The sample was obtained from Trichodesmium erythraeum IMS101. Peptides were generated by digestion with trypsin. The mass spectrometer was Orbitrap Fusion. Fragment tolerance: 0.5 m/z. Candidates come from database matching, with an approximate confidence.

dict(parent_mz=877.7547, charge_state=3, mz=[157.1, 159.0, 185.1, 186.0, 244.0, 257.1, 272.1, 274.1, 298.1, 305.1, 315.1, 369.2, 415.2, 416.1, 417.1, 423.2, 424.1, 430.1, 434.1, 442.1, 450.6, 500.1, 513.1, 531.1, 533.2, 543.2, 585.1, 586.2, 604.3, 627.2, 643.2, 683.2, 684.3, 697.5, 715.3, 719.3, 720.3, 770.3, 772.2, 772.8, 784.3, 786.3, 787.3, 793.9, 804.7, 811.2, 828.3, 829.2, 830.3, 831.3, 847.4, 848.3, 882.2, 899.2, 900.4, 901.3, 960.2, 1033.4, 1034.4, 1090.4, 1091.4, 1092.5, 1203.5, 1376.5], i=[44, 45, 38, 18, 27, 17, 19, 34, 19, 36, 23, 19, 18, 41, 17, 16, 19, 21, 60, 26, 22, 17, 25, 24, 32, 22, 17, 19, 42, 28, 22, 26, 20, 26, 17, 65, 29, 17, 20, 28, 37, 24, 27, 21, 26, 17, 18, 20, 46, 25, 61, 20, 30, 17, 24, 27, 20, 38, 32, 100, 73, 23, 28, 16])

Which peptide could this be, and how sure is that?
AILC(+57.02)NAGQANAATGDLGWQDAVESAK
Reliability: near certain, 99%

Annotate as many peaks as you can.
a2 157.1; imm W 159.0; b2 185.1; b3 298.1; y3 305.1; y4-H2O 416.1; y8^2 424.1; y4 434.1; y5 533.2; y6-H2O 586.2; y6 604.3; b6 643.2; b7-NH3 683.2; b15^2 715.3; y7 719.3; y7 iso1 720.3; b8-NH3 811.2; b8 828.3; y8-NH3 830.3; y8-NH3 iso1 831.3; y8 847.4; y8 iso1 848.3; b9 899.2; y9 1033.4; y10 1090.4; y10 iso1 1091.4; y11 1203.5

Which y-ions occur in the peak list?
y3, y4, y5, y6, y7, y8, y9, y10 and y11.